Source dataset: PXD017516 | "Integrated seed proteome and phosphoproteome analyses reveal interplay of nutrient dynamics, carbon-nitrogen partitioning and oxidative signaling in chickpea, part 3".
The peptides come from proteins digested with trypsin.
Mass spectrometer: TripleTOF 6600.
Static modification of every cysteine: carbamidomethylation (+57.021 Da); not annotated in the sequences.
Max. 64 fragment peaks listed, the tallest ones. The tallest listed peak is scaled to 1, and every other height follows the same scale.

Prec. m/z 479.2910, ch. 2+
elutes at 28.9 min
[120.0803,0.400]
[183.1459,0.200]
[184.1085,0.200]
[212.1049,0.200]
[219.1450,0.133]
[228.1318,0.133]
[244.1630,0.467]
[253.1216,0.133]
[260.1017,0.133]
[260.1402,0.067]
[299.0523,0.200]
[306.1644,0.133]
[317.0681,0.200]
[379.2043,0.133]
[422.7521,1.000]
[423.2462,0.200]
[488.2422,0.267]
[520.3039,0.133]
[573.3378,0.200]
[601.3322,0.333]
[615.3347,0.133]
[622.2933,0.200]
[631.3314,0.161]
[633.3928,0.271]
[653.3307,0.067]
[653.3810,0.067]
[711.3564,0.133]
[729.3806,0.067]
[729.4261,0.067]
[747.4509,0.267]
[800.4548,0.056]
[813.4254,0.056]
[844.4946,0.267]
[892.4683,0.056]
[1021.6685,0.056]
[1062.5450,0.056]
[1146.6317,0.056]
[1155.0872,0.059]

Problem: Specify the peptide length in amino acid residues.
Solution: A total of 8 residues.

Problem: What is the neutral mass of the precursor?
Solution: 956.567 Da, calculated as (m/z − 1.00728) × 2.

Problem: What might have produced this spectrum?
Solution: LPNIYIPK [firm, 99%]

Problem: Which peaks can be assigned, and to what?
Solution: a2 183.1459, internal-NI 228.1318, y2 244.1630, y7(2+) 422.7521, y4 520.3039, a5 573.3378, b5 601.3322, y5 633.3928, y6 747.4509, y7 844.4946

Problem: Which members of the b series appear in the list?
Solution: b5.

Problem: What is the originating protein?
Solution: 4-coumarate--CoA ligase (LOC101509548, A0A1S2YNP8), residues 24 to 31.